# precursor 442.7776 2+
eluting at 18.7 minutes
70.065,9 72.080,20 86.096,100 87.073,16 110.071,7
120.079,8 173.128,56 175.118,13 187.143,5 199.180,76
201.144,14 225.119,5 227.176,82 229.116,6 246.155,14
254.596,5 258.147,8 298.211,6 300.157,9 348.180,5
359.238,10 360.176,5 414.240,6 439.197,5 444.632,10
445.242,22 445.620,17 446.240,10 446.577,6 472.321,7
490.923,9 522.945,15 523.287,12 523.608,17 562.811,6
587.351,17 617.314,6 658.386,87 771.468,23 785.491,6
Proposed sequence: LLADLIAR
P(correct): 99%
Alternatives: none close
PTMs: none; Monoisotopic mass: 883.5491 Da; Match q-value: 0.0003; From protein: D-amino acid dehydrogenase 2 (dadA2, Q88CB1); Organism: Pseudomonas putida; Observed mass: 883.541 Da
Peak identities:
ion	m/z
y1	175.118
y2	246.155
y3	359.238
y4	472.321
y5	587.351
y6	658.386
y7	771.468
b2	227.176
b3	298.211
a2	199.180
int(DL)	229.116
L/I immonium	86.096

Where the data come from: In terms of species, the sample is from Pseudomonas putida KT2440. Sample conditions: strain: KT2440; material: cell pellet; time: 10 hours. Digestion of the proteins employed trypsin. Mass spectrometer: 6550 iFunnel Q-TOF LC/MS.